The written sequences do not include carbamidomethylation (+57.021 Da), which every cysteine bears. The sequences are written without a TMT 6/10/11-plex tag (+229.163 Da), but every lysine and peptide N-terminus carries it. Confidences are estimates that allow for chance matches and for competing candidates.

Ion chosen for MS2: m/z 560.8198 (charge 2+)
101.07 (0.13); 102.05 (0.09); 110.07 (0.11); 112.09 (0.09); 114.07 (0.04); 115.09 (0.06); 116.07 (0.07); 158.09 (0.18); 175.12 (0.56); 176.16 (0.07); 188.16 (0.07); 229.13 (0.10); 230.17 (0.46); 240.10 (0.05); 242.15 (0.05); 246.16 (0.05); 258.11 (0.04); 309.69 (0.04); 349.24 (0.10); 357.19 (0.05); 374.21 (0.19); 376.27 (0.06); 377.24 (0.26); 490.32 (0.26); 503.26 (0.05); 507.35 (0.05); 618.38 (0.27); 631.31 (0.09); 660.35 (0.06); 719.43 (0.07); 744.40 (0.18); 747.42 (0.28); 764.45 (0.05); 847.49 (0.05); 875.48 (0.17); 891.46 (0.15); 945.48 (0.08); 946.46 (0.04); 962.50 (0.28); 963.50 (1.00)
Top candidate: FLQEQAR
Conf.: almost certain, 99%
Competing matches: -
Elemental formula: C47[13C]4H82N13[15N]O14
Bond coverage: 6 of 6
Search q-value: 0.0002
From protein: Heat shock protein 75 kDa, mitochondrial (NEMVEDRAFT_v1g162107, A7RS03)
Residues: 353-359
Taxon: Nematostella vectensis
Precursor neutral mass: 1119.625 Da
Residues whose order the peaks leave open: none
What each peak is: 101.07 -> imm(Q), 102.05 -> imm(E), 112.09 -> imm(R-NH3), 158.09 -> y1-NH3, 175.12 -> y1, 229.13 -> y2-NH3, 230.17 -> cleaved tag, 240.10 -> int QE-H2O, 242.15 -> int LQ, 246.16 -> y2, 258.11 -> int QE, 349.24 -> a1, 357.19 -> y3-NH3, 374.21 -> y3, 377.24 -> b1, 490.32 -> b2, 503.26 -> y4, 618.38 -> b3, 631.31 -> y5, 719.43 -> a4, 744.40 -> y6, 747.42 -> b4, 847.49 -> a5, 875.48 -> b5

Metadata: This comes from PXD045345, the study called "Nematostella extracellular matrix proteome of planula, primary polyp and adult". The biological material was derived from Nematostella vectensis. Digestion protease: trypsin. The mass spectrometer used for acquisition was Q Exactive.